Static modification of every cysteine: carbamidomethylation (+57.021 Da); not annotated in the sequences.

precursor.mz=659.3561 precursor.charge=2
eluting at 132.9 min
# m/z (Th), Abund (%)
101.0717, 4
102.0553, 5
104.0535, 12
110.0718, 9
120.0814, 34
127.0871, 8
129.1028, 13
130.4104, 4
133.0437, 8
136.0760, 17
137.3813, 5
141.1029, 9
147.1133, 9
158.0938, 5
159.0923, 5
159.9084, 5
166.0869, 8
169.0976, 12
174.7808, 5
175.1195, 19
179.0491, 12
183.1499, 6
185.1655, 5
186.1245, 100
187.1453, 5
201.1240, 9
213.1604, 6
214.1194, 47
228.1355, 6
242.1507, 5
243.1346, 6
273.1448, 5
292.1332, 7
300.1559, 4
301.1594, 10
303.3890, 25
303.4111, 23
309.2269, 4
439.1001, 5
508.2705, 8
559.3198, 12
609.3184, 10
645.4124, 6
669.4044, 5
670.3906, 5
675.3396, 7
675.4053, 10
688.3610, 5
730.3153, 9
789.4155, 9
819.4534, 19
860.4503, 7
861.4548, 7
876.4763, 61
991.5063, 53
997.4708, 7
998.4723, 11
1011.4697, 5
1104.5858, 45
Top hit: NVIDGPITWFR, 0.99
Modifications: none
Molecular formula: C62H92N16O16
Error: +7.5 ppm
Share of listed intensity explained: 53%
Backbone bonds with an ion: 7 of 10
Explained peaks: 175.1195 y1, 508.2705 y3, 609.3184 y4, 819.4534 y6, 876.4763 y7, 991.5063 y8, 1104.5858 y9, 214.1194 b2, 158.0938 y1-NH3, 186.1245 a2, 185.1655 internal VI-CO, 213.1604 internal VI, 120.0814 Imm-F, 159.0923 Imm-W

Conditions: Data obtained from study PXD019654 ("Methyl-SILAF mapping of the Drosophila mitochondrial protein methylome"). The sample was obtained from Drosophila melanogaster. enzyme=trypsin. Spectra were acquired by HCD fragmentation.